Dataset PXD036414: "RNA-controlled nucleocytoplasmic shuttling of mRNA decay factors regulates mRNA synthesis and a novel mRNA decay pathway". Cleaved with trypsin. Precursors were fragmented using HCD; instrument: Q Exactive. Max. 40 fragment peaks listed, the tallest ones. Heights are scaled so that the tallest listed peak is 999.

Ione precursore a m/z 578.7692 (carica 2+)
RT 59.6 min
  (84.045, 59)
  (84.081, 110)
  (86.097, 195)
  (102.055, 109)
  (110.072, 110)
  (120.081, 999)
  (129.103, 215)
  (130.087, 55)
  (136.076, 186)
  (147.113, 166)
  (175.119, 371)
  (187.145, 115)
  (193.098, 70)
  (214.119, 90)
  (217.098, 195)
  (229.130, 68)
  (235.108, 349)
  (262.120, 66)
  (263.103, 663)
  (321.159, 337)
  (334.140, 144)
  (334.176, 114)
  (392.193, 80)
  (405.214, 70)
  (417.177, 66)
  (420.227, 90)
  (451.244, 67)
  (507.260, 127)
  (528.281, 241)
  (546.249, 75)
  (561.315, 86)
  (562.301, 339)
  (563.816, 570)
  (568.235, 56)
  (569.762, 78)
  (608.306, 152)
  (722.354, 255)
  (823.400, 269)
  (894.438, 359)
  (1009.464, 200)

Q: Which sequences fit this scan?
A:
1. FDATNTSVC(pam)K (0.90)

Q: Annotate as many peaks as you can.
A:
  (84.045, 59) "?"
  (84.081, 110) "Imm-K-NH3"
  (86.097, 195) "?"
  (102.055, 109) "?"
  (110.072, 110) "?"
  (120.081, 999) "Imm-F"
  (129.103, 215) "y1-H2O"
  (130.087, 55) "y1-NH3"
  (136.076, 186) "?"
  (147.113, 166) "y1"
  (175.119, 371) "?"
  (187.145, 115) "?"
  (193.098, 70) "?"
  (214.119, 90) "?"
  (217.098, 195) "?"
  (229.130, 68) "?"
  (235.108, 349) "a2"
  (262.120, 66) "?"
  (263.103, 663) "b2"
  (321.159, 337) "y2"
  (334.140, 144) "b3"
  (334.176, 114) "?"
  (392.193, 80) "?"
  (405.214, 70) "?"
  (417.177, 66) "b4-H2O"
  (420.227, 90) "y3"
  (451.244, 67) "?"
  (507.260, 127) "y4"
  (528.281, 241) "?"
  (546.249, 75) "?"
  (561.315, 86) "?"
  (562.301, 339) "?"
  (563.816, 570) "?"
  (568.235, 56) "?"
  (569.762, 78) "p-H2O++"
  (608.306, 152) "y5"
  (722.354, 255) "y6"
  (823.400, 269) "y7"
  (894.438, 359) "y8"
  (1009.464, 200) "y9"

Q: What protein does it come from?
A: Eukaryotic translation initiation factor 2A (YGR054W, P53235), residues 374 to 383.

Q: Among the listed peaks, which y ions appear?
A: y1, y2, y3, y4, y5, y6, y7, y8 and y9.

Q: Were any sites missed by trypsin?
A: The peptide contains none.

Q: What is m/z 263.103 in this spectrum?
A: That peak, m/z 263.103, is b2: the first 2 residues (FD), charge 1+.